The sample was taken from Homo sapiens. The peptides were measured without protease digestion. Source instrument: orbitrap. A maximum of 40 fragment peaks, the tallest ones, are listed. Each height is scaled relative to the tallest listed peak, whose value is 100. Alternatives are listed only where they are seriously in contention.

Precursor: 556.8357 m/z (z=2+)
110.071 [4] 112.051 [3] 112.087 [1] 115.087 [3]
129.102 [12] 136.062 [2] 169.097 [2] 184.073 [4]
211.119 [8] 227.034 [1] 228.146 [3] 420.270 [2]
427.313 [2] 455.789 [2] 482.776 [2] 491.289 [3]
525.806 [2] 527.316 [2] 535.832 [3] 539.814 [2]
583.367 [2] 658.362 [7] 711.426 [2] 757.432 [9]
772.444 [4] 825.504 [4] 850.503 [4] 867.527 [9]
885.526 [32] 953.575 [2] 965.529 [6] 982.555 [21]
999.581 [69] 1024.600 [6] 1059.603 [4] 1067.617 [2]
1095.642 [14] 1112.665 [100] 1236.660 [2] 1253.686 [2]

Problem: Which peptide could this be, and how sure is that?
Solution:
1. ARKVQQRNL - firm

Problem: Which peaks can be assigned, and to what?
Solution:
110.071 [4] [?] 112.051 [3] [?] 112.087 [1] [imm. R-NH3] 115.087 [3] [?]
129.102 [12] [?] 136.062 [2] [?] 169.097 [2] [?] 184.073 [4] [?]
211.119 [8] [b(2)-NH3] 227.034 [1] [?] 228.146 [3] [b(2)] 420.270 [2] [?]
427.313 [2] [?] 455.789 [2] [?] 482.776 [2] [b(8)-NH3++] 491.289 [3] [b(8)++]
525.806 [2] [?] 527.316 [2] [?] 535.832 [3] [?] 539.814 [2] [?]
583.367 [2] [b(5)] 658.362 [7] [y(5)] 711.426 [2] [b(6)] 757.432 [9] [y(6)]
772.444 [4] [?] 825.504 [4] [?] 850.503 [4] [b(7)-NH3] 867.527 [9] [b(7)]
885.526 [32] [y(7)] 953.575 [2] [?] 965.529 [6] [?] 982.555 [21] [?]
999.581 [69] [?] 1024.600 [6] [y(8)-NH3] 1059.603 [4] [?] 1067.617 [2] [?]
1095.642 [14] [?] 1112.665 [100] [p] 1236.660 [2] [?] 1253.686 [2] [?]